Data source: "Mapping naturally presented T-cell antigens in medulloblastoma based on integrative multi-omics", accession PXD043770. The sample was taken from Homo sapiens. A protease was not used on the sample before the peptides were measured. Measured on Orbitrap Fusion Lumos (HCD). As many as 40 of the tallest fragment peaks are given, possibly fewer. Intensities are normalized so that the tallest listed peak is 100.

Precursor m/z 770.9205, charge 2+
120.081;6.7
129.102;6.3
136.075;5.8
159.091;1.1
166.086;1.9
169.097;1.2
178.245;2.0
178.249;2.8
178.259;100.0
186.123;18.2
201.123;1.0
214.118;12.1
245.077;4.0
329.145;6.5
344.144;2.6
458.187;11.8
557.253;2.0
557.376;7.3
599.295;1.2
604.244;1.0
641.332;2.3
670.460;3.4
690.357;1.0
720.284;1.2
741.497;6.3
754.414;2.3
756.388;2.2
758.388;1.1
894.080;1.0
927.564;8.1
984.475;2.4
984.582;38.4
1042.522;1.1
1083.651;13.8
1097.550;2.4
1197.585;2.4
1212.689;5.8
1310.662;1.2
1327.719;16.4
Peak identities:
y5 557.376
y6 +L 670.460
y7 +A 741.497
y9 +GE 927.564
y10 +G 984.582
y11 +V 1083.651
y12 +E 1212.689
y13 +D 1327.719
b2 +NV 214.118
b3 +D 329.145
b4 +E 458.187
b5 +V 557.253
b12 1197.585
b12^2 599.295
b13 +L 1310.662
a2 186.123
internal-DE 245.077
internal-VDE 344.144
Possible sequences: {"NVDEVGGEALGRLLV": 0.99}
Monoisotopic mass: 1539.8257 Da; Mass error: +0.5 ppm; Source protein: Hemoglobin subunit beta (HBB, P68871); Species: Homo sapiens; Neutral mass: 1539.826 Da; Order taken from the database: N1-V2, G7-E8, G11-R12, L14-V15